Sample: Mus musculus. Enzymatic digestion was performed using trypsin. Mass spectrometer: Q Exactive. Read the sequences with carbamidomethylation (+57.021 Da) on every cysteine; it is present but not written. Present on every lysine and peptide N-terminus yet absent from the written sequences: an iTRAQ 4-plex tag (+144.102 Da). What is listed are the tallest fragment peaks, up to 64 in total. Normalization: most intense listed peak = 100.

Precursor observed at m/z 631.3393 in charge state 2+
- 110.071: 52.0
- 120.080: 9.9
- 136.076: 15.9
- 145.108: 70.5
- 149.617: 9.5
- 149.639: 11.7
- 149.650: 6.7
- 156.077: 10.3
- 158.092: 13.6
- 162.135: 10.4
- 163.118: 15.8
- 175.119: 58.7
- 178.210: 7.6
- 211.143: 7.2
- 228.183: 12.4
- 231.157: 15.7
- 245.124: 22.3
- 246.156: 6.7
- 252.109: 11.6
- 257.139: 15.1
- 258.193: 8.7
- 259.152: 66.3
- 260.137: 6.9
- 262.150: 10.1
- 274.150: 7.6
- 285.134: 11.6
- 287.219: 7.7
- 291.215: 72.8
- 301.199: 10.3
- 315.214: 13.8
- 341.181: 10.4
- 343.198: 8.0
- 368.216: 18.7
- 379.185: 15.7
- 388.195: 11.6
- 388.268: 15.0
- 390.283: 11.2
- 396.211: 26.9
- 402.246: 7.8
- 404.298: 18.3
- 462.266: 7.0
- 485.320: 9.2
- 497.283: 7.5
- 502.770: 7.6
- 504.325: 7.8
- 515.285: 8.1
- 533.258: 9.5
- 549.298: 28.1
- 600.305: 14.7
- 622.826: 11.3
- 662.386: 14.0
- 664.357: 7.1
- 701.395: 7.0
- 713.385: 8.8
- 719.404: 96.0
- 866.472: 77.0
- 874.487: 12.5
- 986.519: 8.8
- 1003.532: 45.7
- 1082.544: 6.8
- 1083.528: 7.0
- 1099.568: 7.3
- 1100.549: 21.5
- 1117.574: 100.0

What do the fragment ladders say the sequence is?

The precursor is at m/z 631.3393, its charge is 2+, and its neutral mass is 1260.664 Da.

Here is the y series, read from the C-terminus and starting from water plus a proton (19.018):
y1 175.119: +156.101 = R
y2 262.150: +87.031 = S
y4 462.266: +200.116 = a gap, perhaps L/I + S, or T + V
y5 549.298: +87.032 = S
y6 662.386: +113.088 = L/I
y7 719.404: +57.018 = G
y8 866.472: +147.068 = F
y9 1003.532: +137.060 = H
From: last y ion; to: whole peptide (MH+); difference: 258.14 = N with the terminal +144.10

b series, N-terminal end first, starting from the mass of a proton (1.007):
b1 259.152: +258.145 = N with the terminal +144.10
b2 396.211: +137.059 = H
b4 600.305: +204.094 = a gap, perhaps F + G
b5 713.385: +113.080 = L/I

From these steps alone: NHFGLS[200.116 Da]SR. Any L could be I.

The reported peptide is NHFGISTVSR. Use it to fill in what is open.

200.116 = TV (calculated 200.116)
Its calculated mass is 1260.670 Da, and the precursor gives 1260.664.

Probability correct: 99%
Fragment matches: 175.119: y1, 262.150: y2, 462.266: y4, 549.298: y5, 662.386: y6, 719.404: y7, 866.472: y8, 1003.532: y9, 259.152: b1, 396.211: b2, 600.305: b4, 713.385: b5, 158.092: y1-NH3, 245.124: y2-NH3, 701.395: y7-H2O, 379.185: b2-NH3, 231.157: a1, 368.216: a2, 515.285: a3, 622.826: precursor-NH3^2, 257.139: internal-HF-CO, 285.134: internal-HF, 110.071: imm(H), 120.080: imm(F), 145.108: cleaved tag